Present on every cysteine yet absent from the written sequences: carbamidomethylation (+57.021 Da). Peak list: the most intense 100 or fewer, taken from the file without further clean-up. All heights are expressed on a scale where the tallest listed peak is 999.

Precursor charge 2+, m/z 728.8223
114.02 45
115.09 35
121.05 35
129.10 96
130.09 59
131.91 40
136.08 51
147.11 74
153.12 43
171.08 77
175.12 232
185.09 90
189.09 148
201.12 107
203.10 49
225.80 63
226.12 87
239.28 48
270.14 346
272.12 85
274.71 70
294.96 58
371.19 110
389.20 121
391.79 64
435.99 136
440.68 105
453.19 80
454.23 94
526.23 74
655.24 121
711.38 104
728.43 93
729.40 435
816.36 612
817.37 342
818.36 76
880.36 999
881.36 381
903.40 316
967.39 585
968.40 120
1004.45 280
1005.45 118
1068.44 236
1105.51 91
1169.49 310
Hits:
1) TSVTTSPQSDMM(ox)R (50%)
2) TSVTTSPQSDM(ox)MR (45%)
Protein's organism: Homo sapiens
Annotation (first sequence): 175.12 [y1+], 453.19 [y3+], 655.24 [y5+], 880.36 [y7+], 440.68 [y7++], 967.39 [y8+], 1068.44 [y9+], 1169.49 [y10+], 189.09 [b2+], 389.20 [b4+], 1004.45 [b10+], 816.36 [y7-CH4SO+], 171.08 [b2-H2O+], 270.14 [b3-H2O+], 371.19 [b4-H2O+], 185.09 [SP internal], 201.12 [VT internal], 203.10 [TT internal], 226.12 [PQ internal], 817.37 [y7-CH4SO+ isotope], 881.36 [y7+ isotope], 968.40 [y8+ isotope], 1005.45 [b10+ isotope]

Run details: Sample from Homo sapiens. Protein cleavage by trypsin. Ions fragmented via HCD.